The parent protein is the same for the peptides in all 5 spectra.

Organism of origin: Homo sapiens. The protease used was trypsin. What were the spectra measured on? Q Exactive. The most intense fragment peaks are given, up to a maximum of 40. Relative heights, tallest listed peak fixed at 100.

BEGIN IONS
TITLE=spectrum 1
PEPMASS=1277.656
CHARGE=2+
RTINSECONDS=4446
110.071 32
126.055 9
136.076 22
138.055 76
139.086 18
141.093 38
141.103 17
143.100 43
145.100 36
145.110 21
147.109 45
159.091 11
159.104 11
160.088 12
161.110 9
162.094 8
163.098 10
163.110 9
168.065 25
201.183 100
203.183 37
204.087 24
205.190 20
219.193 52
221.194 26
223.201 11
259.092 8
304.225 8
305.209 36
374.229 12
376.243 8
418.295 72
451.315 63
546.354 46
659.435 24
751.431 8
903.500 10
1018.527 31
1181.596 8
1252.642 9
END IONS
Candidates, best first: {"(+304.21)-LQLEDDYAFQEFNWK(+304.21)": "very high, 99%"}
Matched peaks: y1 at 451.315 | y3 at 751.431 | b1 at 418.295 | b2 at 546.354 | b3 at 659.435 | b5 at 903.500 | b6 at 1018.527 | b7 at 1181.596 | b8 at 1252.642 | Y immonium at 136.076 | W immonium at 159.091 | tag ion at 305.209

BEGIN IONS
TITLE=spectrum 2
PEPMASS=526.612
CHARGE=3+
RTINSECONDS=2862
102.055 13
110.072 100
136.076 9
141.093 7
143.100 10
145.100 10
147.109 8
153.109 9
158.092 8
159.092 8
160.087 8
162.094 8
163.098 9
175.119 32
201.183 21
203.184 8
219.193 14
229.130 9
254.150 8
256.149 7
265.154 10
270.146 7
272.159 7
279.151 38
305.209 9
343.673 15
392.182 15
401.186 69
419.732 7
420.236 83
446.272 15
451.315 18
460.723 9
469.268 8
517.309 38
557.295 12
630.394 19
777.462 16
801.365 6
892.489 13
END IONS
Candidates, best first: {"(+304.21)-DHEDFLASLAR": "very high, 99%"}
Matched peaks: y1 at 175.119 | y4 at 446.272 | y5 at 517.309 | y6 at 630.394 | y7 at 777.462 | y8 at 892.489 | b1 at 420.236 | b2 at 557.295 | b2++ at 279.151 | b3++ at 343.673 | b4 at 801.365 | b4++ at 401.186 | y1-NH3 at 158.092 | y2-NH3 at 229.130 | b2-H2O++ at 270.146 | b4-H2O++ at 392.182 | internal LAS-H2O at 254.150 | internal LAS at 272.159 | E immonium at 102.055 | H immonium at 110.072

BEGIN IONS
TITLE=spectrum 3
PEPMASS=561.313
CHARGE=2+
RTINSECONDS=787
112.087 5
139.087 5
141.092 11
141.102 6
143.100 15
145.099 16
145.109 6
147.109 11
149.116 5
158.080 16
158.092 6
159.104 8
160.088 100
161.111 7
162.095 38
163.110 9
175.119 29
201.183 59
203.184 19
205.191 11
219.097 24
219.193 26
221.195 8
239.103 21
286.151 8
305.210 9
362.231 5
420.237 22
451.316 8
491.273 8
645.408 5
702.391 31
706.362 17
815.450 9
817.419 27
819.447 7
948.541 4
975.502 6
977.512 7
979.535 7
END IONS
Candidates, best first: {"(+304.21)-DATNIQR": "very high, 98%"}
Matched peaks: y1 at 175.119 | y6 at 702.391 | b1 at 420.237 | b2 at 491.273 | b4 at 706.362 | b5 at 819.447 | y1-NH3 at 158.092 | y2-NH3 at 286.151 | R-NH3 immonium at 112.087 | tag ion at 305.210

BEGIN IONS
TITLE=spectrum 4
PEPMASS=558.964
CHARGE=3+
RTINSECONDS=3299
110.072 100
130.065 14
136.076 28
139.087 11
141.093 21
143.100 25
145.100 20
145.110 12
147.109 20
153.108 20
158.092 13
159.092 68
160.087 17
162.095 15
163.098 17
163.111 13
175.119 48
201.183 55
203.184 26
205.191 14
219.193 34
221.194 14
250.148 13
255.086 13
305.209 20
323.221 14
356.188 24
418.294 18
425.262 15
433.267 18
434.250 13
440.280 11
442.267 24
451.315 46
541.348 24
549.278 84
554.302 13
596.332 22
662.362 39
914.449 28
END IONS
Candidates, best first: {"(+304.21)-EDLVSSWEHIR": "very high, 99%"}
Matched peaks: y1 at 175.119 | y3 at 425.262 | y4 at 554.302 | y7 at 914.449 | b1 at 434.250 | b2 at 549.278 | b3 at 662.362 | y1-NH3 at 158.092 | H immonium at 110.072 | W immonium at 159.092 | tag ion at 305.209

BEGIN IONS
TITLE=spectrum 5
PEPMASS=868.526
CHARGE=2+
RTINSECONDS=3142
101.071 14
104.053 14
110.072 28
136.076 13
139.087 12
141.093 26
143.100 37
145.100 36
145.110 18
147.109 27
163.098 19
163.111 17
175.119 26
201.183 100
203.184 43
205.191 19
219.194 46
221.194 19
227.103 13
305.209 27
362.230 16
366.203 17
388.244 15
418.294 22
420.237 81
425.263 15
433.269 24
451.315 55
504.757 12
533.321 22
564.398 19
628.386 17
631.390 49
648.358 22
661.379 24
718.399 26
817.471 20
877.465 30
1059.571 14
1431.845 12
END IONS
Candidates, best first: {"(+304.21)-DLQGVQNLLK(+304.21)": "very high, 99%"}
Matched peaks: y1 at 451.315 | y2 at 564.398 | b1 at 420.237 | b2 at 533.321 | b3 at 661.379 | b4 at 718.399 | b5 at 817.471 | b7 at 1059.571 | Q immonium at 101.071 | tag ion at 305.209

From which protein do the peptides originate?
Spectrin alpha chain, erythrocytic 1 (SPTA1, P02549).